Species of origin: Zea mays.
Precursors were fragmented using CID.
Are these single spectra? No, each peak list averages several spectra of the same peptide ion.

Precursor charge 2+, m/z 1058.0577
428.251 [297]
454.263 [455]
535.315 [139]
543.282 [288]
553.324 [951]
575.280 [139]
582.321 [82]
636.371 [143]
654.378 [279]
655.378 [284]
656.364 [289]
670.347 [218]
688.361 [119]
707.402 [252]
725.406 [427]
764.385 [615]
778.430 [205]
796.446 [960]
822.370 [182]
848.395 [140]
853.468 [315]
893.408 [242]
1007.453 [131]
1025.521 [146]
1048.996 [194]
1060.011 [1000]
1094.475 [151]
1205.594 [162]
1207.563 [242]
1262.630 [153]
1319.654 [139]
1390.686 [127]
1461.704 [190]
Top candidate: PLTAAVTAAGGN[Deamidated]ATYVLDGVPR (very high)
Chemical formula: C93H151N25O31
Assigned peaks: 428.251 y4, 454.263 b5, 535.315 b6-H2O, 543.282 y5, 553.324 b6, 636.371 b7-H2O, 654.378 b7, 656.364 y6, 707.402 b8-H2O, 725.406 b8, 778.430 b9-H2O, 796.446 b9, 853.468 b10, 1025.521 b12, 1205.594 y11, 1262.630 y12, 1319.654 y13, 1390.686 y14, 1461.704 y15